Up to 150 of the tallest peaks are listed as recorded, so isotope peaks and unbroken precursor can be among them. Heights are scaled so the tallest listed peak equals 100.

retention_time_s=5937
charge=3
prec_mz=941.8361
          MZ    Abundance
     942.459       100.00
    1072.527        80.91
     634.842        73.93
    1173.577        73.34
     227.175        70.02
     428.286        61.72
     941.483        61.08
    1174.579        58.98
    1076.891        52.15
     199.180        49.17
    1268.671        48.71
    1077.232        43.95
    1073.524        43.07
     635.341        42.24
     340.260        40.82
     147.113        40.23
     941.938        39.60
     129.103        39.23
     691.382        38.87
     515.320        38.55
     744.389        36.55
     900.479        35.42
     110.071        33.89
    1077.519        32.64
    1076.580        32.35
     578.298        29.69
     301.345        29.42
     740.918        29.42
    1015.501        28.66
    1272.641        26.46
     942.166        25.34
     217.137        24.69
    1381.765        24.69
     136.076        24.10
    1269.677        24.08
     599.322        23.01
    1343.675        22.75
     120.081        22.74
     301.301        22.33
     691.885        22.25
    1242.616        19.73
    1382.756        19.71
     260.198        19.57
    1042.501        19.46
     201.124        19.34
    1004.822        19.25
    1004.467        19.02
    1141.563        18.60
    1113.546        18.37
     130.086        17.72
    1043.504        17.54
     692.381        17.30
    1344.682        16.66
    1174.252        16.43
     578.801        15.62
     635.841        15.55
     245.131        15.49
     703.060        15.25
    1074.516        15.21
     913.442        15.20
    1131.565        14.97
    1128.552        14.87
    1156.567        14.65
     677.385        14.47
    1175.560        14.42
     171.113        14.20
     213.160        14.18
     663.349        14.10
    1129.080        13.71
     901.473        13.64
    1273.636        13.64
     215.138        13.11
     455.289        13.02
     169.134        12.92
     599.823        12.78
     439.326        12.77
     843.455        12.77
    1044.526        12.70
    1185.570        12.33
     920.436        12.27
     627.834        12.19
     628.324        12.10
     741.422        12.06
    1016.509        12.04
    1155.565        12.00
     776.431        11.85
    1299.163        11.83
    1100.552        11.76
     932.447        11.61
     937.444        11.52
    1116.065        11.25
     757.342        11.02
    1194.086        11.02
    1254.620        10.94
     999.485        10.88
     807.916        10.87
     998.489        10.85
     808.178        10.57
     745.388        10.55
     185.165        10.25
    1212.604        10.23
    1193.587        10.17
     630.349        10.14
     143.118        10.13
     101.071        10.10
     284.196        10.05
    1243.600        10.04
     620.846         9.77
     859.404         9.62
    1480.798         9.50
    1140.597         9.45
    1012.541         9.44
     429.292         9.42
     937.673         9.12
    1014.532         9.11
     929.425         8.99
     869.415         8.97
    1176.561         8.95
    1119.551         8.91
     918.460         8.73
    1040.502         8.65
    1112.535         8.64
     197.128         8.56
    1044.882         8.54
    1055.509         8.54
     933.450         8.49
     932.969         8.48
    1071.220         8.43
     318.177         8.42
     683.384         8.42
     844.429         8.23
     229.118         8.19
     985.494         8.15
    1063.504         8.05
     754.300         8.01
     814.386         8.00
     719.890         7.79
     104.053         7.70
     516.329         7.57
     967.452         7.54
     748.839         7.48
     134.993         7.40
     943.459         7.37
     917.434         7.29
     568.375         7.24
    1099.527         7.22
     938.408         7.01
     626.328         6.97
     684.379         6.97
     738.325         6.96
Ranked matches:
1. LIIVEGCQRQGAIVAVTGDGVNDSPALK | 99%
Mods: none; Chemical formula: C121H207N35O40S; Calculated monoisotopic mass: 2822.4960 Da; Precursor error: -3.4 ppm; Explained intensity: 53%; Bond coverage: 21 of 27; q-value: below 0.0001; Residues the ladder does not order: G6-R9, Q10-G11, P25-A26
Peaks accounted for: y1 (147.113), y2 (260.198), y4 (428.286), y5 (515.320), y6 (630.349), y7 (744.389), y8 (843.455), y9 (900.479), y10 (1015.501), y11 (1072.527), y12 (1173.577), y13 (1272.641), y14 (1343.675), y25(2+) (1242.616), y26(2+) (1299.163), b2 (227.175), b3 (340.260), b4 (439.326), b5 (568.375), b9 (1012.541), b11(2+) (599.322), b12 (1268.671), b12(2+) (634.842), b13 (1381.765), b13(2+) (691.382), b14(2+) (740.918), b15(2+) (776.431), y1-H2O (129.103), y1-NH3 (130.086), y10-NH3 (998.489), y11-NH3 (1055.509), y12-H2O (1155.565), y13-H2O (1254.620), y14-H2O(2+) (663.349), y23-H2O(2+) (1119.551), b12-NH3(2+) (626.328), a2 (199.180), VA-CO internal (143.118), VA internal (171.113), IV-CO internal (185.165), VT internal (201.124), IV internal (213.160), VE internal (229.118), AIV internal (284.196), IIVE internal (455.289), immonium Q (101.071), y4 M+1 (429.292), b11(2+) M+1 (599.823), b12(2+) M+1 (635.341), b12(2+) M+2 (635.841), b13(2+) M+1 (691.885), b13(2+) M+2 (692.381), b14(2+) M+1 (741.422), y7 M+1 (745.388), y10-NH3 M+1 (999.485), y10 M+1 (1016.509), y11 M+1 (1073.524), y12-H2O M+1 (1156.567), y12 M+1 (1174.579), b12 M+1 (1269.677), y13 M+1 (1273.636), y14 M+1 (1344.682), b13 M+1 (1382.756)

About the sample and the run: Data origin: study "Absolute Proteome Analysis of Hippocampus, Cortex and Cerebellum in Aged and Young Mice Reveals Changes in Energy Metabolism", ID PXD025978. The material is from Mus musculus. Recorded for this sample: strain: C57BL/10J; extract: SDS lysate, MED FASP LysC and trypsin digest. The peptides result from digestion with trypsin. Acquisition: HCD on Q Exactive HF.